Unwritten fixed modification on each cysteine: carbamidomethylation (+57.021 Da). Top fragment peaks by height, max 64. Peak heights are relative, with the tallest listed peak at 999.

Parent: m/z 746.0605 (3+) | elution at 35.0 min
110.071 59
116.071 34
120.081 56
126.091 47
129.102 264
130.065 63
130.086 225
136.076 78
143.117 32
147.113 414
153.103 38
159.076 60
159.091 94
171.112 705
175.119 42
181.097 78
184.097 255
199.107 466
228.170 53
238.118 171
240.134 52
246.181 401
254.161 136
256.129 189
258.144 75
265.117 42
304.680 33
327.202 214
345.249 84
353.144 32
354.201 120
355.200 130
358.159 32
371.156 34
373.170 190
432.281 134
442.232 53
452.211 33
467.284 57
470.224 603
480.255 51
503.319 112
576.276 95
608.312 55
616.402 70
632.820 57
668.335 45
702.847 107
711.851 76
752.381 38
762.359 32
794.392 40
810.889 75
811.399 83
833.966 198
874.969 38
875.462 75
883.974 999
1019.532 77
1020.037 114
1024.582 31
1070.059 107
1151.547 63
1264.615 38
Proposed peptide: PTGVDPRPEQWK[Succinyl]EIASVVK, probable, 90%
Molecular formula: C100H158N26O32; Calculated monoisotopic mass: 2235.1535 Da; Intensity explained: 78%; Cleavages seen: 11 of 18; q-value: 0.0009; Peptide ends: one end was not made by the enzyme; Residues whose order the peaks leave open: P6-E13
Fragment assignments:
110.071 59 none
116.071 34 none
120.081 56 none
126.091 47 none
129.102 264 y1-H2O
130.065 63 none
130.086 225 y1-NH3
136.076 78 none
143.117 32 none
147.113 414 y1
153.103 38 none
159.076 60 int. TG
159.091 94 imm W
171.112 705 a2
175.119 42 none
181.097 78 b2-H2O
184.097 255 none
199.107 466 b2
228.170 53 y2-H2O
238.118 171 b3-H2O
240.134 52 int. TGV-H2O
246.181 401 y2
254.161 136 int. PR
256.129 189 b3
258.144 75 int. TGV
265.117 42 none
304.680 33 none
327.202 214 a4
345.249 84 y3
353.144 32 none
354.201 120 none
355.200 130 b4
358.159 32 int. K[Succinyl]E
371.156 34 none
373.170 190 int. TGVD
432.281 134 y4
442.232 53 a5
452.211 33 b5-H2O
467.284 57 none
470.224 603 b5
480.255 51 int. PRPE
503.319 112 y5
576.276 95 none
608.312 55 int. PRPEQ
616.402 70 y6
632.820 57 none
668.335 45 none
702.847 107 none
711.851 76 none
752.381 38 none
762.359 32 none
794.392 40 int. PRPEQW
810.889 75 b13²⁺
811.399 83 none
833.966 198 none
874.969 38 y14-H2O²⁺
875.462 75 y14-NH3²⁺
883.974 999 y14²⁺
1019.532 77 y17²⁺
1020.037 114 y17²⁺ isotope
1024.582 31 none
1070.059 107 y18²⁺
1151.547 63 none
1264.615 38 none

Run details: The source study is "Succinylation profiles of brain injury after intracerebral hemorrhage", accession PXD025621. Sample from Mus musculus. Conditions of this sample: strain: C57BL/6; material: brain tissue; treatment: sham (saline injection); time: 3 days after surgery; extract: succinyllysine-enriched peptides. The proteins had been digested by trypsin. Tandem mass spectra were obtained on Q Exactive HF by means of HCD fragmentation.